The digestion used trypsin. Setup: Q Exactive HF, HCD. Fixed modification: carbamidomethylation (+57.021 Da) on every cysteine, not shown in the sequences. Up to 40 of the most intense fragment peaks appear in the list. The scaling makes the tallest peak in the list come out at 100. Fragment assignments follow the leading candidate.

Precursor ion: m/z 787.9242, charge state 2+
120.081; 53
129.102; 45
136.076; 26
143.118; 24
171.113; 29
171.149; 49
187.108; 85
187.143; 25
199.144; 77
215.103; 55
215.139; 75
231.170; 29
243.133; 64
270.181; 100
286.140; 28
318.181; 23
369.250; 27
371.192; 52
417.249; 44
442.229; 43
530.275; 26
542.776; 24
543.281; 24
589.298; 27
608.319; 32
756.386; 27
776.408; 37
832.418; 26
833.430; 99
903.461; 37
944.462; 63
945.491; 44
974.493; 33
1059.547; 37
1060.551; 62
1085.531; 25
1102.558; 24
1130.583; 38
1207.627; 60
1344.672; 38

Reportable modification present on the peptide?
No reportable modification.

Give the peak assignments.
y2 at 231.170 | b2 at 243.133 | b3 at 371.192 | b4 at 442.229 | b5 at 589.298 | b7 at 832.418 | b9 at 1059.547 | b9 2+ at 530.275 | b10 at 1130.583 | b12 at 1344.672 | a2 at 215.139 | internal AVD at 286.140 | Imm-F at 120.081

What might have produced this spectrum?
LEQAFKDLNAVDVL 0.99

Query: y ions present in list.
y2.

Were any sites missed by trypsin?
1, on the C-terminal side of K6.

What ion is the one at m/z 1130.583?
The peak at m/z 1130.583 comes from b10, that is, the first 10 residues (LEQAFKDLNA), charge 1+.

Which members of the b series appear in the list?
b2, b3, b4, b5, b7, b9, b10 and b12.